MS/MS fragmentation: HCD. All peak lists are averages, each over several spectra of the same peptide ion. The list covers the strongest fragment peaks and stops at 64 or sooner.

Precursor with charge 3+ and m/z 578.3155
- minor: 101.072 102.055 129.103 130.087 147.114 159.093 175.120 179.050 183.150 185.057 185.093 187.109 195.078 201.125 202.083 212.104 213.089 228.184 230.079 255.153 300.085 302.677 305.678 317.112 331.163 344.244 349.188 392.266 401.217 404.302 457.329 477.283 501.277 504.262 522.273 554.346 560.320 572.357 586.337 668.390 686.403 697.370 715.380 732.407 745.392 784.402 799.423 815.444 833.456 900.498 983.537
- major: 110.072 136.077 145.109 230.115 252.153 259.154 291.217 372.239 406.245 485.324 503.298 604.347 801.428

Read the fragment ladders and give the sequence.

With m/z 578.3155 and charge 3+, the precursor has a neutral mass of 1731.925 Da.

y ladder from the C-terminus, baseline water + proton = 19.018:
y1 291.217: +272.199 = K(+144.10)
y2 406.245: +115.028 = D
y3 503.298: +97.053 = P
y4 604.347: +101.049 = T
y5 732.407: +128.060 = Q
y6 833.456: +101.049 = T
From the last y ion to the intact peptide (MH+): 899.48 = an unread stretch

b ions: N-terminus first, starting mass one proton (1.007):
b1 259.154: +258.147 = N with the terminal +144.10
b2 372.239: +113.085 = L/I
b3 485.324: +113.085 = L/I
b4 572.357: +87.033 = S
b5 686.403: +114.046 = N
b6 801.428: +115.025 = D
b7 900.498: +99.070 = V

matched_peptide = [+144.1021]-NILSNDVTQTPDK[+144.1021]; calculated_mass = 1731.925 Da. These steps cannot tell L from I.

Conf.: very high, 99%
Peak annotations: 101.072 (immonium Q), 145.109 (tag ion), 185.093 (int(PD-CO)), 201.125 (int(LS)), 202.083 (int(SN)), 212.104 (int(TQ-H2O)), 213.089 (int(PD)), 230.079 (int(ND)), 230.115 (int(TQ)), 252.153 (y3++), 259.154 (b1), 291.217 (y1), 302.677 (y4++), 317.112 (int(SND)), 331.163 (int(TQT)), 344.244 (a2), 372.239 (b2), 406.245 (y2), 457.329 (a3), 485.324 (b3), 503.298 (y3), 554.346 (b4-H2O), 572.357 (b4), 586.337 (y4-H2O), 604.347 (y4), 668.390 (b5-H2O), 686.403 (b5), 715.380 (y5-NH3), 732.407 (y5), 784.402 (b6-NH3), 801.428 (b6), 815.444 (y6-H2O), 833.456 (y6), 900.498 (b7), 983.537 (b8-H2O)